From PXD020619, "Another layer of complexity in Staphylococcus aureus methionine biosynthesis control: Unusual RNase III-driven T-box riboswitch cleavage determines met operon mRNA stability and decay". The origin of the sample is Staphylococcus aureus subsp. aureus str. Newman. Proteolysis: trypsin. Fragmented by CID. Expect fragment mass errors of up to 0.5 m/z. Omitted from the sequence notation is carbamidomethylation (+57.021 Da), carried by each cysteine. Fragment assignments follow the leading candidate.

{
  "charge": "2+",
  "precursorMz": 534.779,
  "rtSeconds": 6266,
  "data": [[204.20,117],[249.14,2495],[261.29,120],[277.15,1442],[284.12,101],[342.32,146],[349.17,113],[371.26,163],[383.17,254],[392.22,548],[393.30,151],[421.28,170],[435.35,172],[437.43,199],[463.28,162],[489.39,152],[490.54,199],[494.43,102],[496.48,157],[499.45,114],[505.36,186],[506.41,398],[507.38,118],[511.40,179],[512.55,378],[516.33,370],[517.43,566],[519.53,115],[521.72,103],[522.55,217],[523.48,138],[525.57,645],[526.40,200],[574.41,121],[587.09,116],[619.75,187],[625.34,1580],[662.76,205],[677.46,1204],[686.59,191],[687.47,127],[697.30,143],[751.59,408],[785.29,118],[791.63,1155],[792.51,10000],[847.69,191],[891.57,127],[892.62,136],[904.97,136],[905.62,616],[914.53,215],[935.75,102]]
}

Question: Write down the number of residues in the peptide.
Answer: A total of 8 residues.

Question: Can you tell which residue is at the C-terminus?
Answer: Lysine, symbol K.

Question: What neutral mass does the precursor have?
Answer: 1067.543 Da = 2 × (m/z − 1.00728).

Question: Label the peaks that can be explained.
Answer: 383.17 = y3; 677.46 = y5; 792.51 = y6; 905.62 = y7; 277.15 = b2; 392.22 = b3; 914.53 = b7; 249.14 = a2; 393.30 = b3 13C

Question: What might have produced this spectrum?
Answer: YLDFFVEK[+8.0142]
Assignment confidence: near certain, 99%

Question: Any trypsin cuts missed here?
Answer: None present.